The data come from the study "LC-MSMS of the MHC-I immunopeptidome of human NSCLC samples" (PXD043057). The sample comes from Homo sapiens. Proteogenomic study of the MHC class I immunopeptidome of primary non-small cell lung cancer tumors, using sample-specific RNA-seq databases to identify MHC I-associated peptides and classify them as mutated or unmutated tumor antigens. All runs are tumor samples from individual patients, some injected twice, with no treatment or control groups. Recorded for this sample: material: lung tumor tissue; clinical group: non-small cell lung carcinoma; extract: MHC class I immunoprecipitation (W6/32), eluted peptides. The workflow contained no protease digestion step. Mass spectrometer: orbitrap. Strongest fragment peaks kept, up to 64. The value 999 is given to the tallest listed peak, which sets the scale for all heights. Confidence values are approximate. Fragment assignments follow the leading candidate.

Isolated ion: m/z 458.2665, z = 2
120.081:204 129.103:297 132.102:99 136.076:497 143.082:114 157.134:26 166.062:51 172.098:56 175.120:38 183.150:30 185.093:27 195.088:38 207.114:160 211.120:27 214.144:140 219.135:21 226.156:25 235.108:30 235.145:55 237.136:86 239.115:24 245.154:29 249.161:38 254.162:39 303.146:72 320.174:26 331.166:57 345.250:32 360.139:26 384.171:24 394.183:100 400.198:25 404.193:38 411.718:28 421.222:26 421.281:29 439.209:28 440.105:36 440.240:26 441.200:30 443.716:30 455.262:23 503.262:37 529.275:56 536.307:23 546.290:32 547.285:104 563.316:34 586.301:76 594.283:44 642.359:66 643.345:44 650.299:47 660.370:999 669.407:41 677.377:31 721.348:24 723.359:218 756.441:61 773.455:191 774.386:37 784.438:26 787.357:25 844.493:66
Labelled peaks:
y1+	132.102
y2+	219.135
y5+	563.316
y6+	660.370
y7+	773.455
y8+	844.493
b2+	143.082
b8+	784.438
y5-NH3+	546.290
y6-H2O+	642.359
y6-NH3+	643.345
a8+	756.441
PRSTS internal	529.275
Possible sequences:
1. AALPRSTSL, confident, 99%
Modified residues: none; Molecular formula: C39H70N12O13; Calculated monoisotopic mass: 914.5185 Da; Precursor mass error: -0.1 ppm; Backbone bonds with an ion: 6 of 8; Protein match: TBC1 domain family member 9 (TBC1D9, Q6ZT07); Location: 1197-1205; Organism: Homo sapiens; Observed mass: 914.518 Da